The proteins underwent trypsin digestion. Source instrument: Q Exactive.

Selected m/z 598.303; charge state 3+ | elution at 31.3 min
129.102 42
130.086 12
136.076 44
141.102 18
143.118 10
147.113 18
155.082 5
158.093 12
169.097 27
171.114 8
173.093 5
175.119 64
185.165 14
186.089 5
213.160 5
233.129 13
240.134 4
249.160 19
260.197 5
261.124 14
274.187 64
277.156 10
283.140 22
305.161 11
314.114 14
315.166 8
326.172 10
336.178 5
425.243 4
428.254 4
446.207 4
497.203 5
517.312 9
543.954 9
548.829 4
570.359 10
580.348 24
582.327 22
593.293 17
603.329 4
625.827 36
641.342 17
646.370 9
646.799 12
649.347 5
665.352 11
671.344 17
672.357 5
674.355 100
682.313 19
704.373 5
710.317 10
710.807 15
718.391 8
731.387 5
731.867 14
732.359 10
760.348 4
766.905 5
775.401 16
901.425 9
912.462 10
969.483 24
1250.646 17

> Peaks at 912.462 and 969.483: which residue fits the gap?
Gap: 57.021 | Match: glycine (G) | Residue mass: 57.021

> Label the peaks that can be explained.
{"175.119": "y1 +R", "517.312": "y5", "775.401": "y7 +EE", "912.462": "y8 +H", "969.483": "y9 +G", "1250.646": "y12 +PAI", "625.827": "y12 2+", "674.355": "y13 2+ +P", "731.387": "y14 2+ +N", "766.905": "y15 2+ +A", "543.954": "y16 3+ +P", "261.124": "b2 +YP", "446.207": "b4 +AN", "158.093": "y1-NH3", "315.166": "y6-NH3 2+", "665.352": "y13-H2O 2+", "233.129": "a2", "283.140": "internal PAN", "497.203": "internal HEET", "136.076": "imm. Y"}

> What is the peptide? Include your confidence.
* YPANPPAIGHEETIGAR, probability 99%